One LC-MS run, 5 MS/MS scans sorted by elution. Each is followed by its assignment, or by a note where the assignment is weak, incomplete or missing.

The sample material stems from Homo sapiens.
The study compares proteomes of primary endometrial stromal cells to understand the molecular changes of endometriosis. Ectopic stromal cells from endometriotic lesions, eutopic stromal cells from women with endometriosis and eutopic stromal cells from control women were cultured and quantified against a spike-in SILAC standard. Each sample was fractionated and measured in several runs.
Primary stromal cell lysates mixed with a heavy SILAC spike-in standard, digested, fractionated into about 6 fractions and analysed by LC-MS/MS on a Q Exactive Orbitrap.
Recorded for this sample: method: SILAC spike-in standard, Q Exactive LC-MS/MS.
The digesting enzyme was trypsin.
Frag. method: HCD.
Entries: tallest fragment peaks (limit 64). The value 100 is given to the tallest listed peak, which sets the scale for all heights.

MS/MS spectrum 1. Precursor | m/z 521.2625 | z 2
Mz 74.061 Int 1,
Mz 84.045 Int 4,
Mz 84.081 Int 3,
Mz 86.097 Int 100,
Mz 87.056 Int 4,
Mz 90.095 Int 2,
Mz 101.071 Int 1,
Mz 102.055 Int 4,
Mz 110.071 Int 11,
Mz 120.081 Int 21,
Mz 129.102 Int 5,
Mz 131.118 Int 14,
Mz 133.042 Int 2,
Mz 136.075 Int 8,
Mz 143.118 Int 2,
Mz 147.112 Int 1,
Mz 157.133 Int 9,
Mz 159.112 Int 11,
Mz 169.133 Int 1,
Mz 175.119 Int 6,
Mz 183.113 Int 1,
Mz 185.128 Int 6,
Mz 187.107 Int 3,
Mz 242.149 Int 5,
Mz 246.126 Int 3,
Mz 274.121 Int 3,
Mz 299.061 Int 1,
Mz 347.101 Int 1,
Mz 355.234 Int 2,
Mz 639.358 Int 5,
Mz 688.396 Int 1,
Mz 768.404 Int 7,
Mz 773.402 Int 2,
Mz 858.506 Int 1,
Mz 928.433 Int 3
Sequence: LC[Carbamidomethyl]Q[Deamidated]GLFFR
ID confidence: 0.98
Ions assigned: 86.097: imm(L/I) | 120.081: imm(F) | 133.042: imm(C(cam)) | 175.119: y1 | 246.126: a2 | 274.121: b2 | 347.101: int. C[Carbamidomethyl]Q[Deamidated]G | 639.358: y5 | 768.404: y6 | 928.433: y7

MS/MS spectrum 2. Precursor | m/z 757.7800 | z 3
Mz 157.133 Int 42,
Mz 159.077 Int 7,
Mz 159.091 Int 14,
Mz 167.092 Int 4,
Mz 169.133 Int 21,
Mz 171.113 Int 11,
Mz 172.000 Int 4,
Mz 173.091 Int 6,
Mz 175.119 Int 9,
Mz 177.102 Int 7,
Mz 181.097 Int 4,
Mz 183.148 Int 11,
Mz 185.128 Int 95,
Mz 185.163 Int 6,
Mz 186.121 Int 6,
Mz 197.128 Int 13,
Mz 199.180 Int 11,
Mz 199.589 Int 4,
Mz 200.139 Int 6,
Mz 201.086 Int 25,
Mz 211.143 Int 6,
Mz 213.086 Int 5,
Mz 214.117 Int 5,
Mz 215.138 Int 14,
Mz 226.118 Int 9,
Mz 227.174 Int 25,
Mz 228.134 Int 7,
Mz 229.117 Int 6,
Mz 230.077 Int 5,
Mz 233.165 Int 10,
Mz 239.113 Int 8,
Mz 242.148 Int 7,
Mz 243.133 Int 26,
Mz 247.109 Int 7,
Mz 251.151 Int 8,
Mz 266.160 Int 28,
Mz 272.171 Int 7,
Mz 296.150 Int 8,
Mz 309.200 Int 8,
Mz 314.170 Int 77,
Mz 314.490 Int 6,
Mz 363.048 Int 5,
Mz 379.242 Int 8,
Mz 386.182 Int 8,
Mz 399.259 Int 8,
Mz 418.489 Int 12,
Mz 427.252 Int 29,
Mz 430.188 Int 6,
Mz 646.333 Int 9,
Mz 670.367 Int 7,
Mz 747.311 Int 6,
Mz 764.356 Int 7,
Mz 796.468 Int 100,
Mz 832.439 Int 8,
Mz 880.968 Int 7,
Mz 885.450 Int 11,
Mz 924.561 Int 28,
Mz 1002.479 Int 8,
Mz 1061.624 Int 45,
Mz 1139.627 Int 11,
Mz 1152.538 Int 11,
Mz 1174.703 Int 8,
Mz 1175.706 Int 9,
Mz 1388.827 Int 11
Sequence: IAELLENVTLIHKPVSLQPR picked at isotope +1
ID confidence: 0.90
Ions assigned: 157.133: a2 | 169.133: int. PV-28 | 173.091: int. AE-28 | 175.119: y1 | 185.128: b2 | 186.121: int. NV-28 | 197.128: int. PV | 199.180: int. LL-28 | 201.086: int. AE | 214.117: int. NV | 215.138: int. TL | 226.118: int. QP | 227.174: int. LL | 242.148: int. LQ | 243.133: int. EL | 251.151: int. IH | 266.160: int. HK | 272.171: y2 | 314.170: b3 | 379.242: int. IHK | 399.259: a4 | 427.252: b4 | 796.468: y7 | 924.561: y8 | 1061.624: y9 | 1174.703: y10 | 1175.706: y10 13C | 1388.827: y12

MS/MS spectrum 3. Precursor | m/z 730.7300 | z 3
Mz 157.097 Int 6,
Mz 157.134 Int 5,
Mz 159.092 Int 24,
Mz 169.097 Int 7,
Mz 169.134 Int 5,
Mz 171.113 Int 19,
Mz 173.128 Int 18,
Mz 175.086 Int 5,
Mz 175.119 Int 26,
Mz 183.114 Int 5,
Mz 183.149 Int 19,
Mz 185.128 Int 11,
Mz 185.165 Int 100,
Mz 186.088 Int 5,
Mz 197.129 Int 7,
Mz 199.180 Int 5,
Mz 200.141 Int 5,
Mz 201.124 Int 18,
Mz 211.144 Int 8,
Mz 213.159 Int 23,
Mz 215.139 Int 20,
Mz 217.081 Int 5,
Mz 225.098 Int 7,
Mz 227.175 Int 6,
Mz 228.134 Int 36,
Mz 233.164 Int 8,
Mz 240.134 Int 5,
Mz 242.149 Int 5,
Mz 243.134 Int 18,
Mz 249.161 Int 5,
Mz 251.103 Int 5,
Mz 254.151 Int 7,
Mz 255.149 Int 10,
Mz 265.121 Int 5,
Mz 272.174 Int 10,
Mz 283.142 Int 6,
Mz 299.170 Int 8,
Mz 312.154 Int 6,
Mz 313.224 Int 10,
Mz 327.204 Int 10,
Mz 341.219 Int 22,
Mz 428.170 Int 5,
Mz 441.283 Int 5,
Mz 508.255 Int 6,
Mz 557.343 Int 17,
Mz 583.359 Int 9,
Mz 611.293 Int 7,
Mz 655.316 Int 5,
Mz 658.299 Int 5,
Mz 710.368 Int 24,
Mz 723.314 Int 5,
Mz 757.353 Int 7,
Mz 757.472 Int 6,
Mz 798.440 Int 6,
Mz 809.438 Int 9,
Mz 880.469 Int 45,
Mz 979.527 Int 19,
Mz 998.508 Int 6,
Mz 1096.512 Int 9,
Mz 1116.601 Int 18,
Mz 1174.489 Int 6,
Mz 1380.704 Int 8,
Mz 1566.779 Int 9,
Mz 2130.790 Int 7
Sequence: VIGGLLAGQ[Deamidated]TYHVAVVC[Carbamidomethyl]YLR
ID confidence: 0.98
Ions assigned: 175.119: y1 | 185.165: a2 | 213.159: b2 | 228.134: int. IGG | 242.149: int. LAG | 327.204: b4 | 341.219: int. IGGL | 611.293: y4 | 710.368: y5 | 809.438: y6 | 880.469: y7 | 979.527: y8 | 1116.601: y9 | 1380.704: y11 | 1566.779: y13

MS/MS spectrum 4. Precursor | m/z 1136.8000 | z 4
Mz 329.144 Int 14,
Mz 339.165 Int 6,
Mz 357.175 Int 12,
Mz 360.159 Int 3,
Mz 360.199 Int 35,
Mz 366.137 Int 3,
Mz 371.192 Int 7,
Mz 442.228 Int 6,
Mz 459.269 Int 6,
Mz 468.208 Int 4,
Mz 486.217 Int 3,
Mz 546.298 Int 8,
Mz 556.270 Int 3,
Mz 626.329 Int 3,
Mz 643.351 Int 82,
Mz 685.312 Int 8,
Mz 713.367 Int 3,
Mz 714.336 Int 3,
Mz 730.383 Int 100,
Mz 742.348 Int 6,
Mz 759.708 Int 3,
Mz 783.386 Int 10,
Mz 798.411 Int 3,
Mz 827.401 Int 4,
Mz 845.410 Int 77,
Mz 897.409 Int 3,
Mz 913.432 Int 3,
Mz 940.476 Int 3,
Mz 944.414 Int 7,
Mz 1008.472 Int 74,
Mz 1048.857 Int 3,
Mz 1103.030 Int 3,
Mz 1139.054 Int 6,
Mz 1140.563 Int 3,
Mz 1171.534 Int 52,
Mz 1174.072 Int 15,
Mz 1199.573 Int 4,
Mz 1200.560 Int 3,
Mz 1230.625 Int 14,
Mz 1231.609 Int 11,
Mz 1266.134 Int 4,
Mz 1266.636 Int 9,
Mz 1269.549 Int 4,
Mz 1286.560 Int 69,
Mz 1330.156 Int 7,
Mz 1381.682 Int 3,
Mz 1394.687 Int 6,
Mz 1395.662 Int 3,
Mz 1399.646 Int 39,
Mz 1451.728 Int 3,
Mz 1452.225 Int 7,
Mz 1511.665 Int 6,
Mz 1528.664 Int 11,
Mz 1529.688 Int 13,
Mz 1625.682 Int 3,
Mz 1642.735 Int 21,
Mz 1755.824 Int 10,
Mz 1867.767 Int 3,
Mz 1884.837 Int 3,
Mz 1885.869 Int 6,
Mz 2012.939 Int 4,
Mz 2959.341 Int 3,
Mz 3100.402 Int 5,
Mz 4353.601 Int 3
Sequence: KHEAFESDLAAHQDRVEQIAAIAQELNELDYYDSPSVNAR picked at isotope +1
ID confidence: 0.90
Ions assigned: 329.144: int. AQE | 339.165: int. VEQ-18 | 357.175: int. VEQ | 360.199: y3 | 371.192: int. EQI | 442.228: int. EQIA | 459.269: y4 | 486.217: int. ELNE | 546.298: y5 | 626.329: y6-17 | 643.351: y6 | 713.367: y7-17 | 730.383: y7 | 742.348: b6 | 827.401: y8-18 | 845.410: y8 | 944.414: b8 | 1008.472: y9 | 1048.857: b28^3 | 1103.030: b19^2 | 1171.534: y10 | 1174.072: b21^2 | 1199.573: b11 | 1230.625: b22^2 | 1266.134: b23^2 | 1266.636: b23^2 13C | 1269.549: y11-17 | 1286.560: y11 | 1330.156: b24^2 | 1394.687: b25^2 | 1395.662: y25-18^2 | 1399.646: y12 | 1511.665: y13-17 | 1625.682: y14-17 | 1642.735: y14 | 1755.824: y15 | 1884.837: y16 | 2012.939: y17

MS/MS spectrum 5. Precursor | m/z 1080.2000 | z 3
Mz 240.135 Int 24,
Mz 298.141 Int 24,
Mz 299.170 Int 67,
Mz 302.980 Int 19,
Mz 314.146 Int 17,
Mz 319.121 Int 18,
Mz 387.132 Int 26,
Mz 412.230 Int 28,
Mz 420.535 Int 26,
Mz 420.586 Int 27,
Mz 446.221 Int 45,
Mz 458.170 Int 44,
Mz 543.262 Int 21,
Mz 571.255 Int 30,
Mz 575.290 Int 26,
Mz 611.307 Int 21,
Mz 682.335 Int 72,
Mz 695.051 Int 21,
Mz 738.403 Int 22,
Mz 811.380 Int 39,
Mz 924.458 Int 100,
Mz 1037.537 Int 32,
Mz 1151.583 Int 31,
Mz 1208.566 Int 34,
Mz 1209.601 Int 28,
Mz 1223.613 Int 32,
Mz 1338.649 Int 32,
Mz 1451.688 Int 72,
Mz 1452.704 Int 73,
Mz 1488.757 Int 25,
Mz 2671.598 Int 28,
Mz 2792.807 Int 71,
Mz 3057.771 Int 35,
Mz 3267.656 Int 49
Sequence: GQIC[Carbamidomethyl]WYQKPGVGLDAINDANLLEAC[Carbamidomethyl]IYR picked at isotope +1
ID confidence: 0.65
Other possibilities: GQIC[Carbamidomethyl]WYQKPGVGLDAINDAN[Deamidated]LLEAC[Carbamidomethyl]IYR (prob. 0.25); something unlisted (prob. 0.10)
The 1 Da shift has two readings: isotope or deamidation.
Ions assigned for the leading candidate: 299.170: b3 | 682.335: y5 | 811.380: y6 | 924.458: y7 | 1037.537: y8 | 1151.583: y9 | 1451.688: y12